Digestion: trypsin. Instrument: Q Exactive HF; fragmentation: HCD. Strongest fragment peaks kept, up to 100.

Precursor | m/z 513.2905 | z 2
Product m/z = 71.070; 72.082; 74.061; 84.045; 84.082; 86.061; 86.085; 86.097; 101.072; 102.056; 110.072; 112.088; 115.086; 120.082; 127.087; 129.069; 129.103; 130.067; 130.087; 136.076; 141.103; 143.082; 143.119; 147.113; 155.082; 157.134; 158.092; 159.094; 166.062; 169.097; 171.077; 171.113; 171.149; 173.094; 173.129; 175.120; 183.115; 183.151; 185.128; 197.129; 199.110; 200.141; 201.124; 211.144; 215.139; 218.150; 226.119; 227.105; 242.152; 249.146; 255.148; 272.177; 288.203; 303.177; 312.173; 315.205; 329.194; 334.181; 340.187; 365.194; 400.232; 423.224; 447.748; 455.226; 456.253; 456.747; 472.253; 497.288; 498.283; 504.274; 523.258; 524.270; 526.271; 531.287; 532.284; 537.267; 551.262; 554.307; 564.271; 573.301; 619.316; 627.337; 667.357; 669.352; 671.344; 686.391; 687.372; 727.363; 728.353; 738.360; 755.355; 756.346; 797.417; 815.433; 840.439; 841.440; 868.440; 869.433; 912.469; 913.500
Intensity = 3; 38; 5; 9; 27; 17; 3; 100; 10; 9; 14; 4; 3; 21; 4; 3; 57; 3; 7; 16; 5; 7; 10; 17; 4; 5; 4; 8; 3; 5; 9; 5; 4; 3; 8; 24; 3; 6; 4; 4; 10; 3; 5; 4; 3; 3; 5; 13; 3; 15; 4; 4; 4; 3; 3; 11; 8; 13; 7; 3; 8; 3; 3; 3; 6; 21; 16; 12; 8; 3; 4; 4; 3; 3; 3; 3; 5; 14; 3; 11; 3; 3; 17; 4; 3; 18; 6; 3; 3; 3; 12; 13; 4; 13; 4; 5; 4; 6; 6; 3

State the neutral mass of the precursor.
Computed: 1024.566 Da. Method: (m/z − 1.00728) × 2.

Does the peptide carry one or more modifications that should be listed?
No modification to report.

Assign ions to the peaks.
175.12 y_1
472.25 y_4
573.30 y_5
686.39 y_6
815.43 y_7
912.47 y_8
456.75 y_8^2
211.14 b_2
340.19 b_3
158.09 y_1-17
455.23 y_4-17
669.35 y_6-17
797.42 y_7-18
183.15 a_2
504.27 p-18^2
74.06 immonium T
84.05 immonium E-18
86.10 immonium L/I
102.06 immonium E
112.09 immonium R-17

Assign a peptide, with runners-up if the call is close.
LPELTPAER
Reliability: 99%

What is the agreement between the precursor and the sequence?
Against the calculated m/z of 513.2849, the error is +10.8 ppm.

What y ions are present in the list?
y1, y4, y5, y6, y7 and y8.

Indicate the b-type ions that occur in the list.
b2 and b3.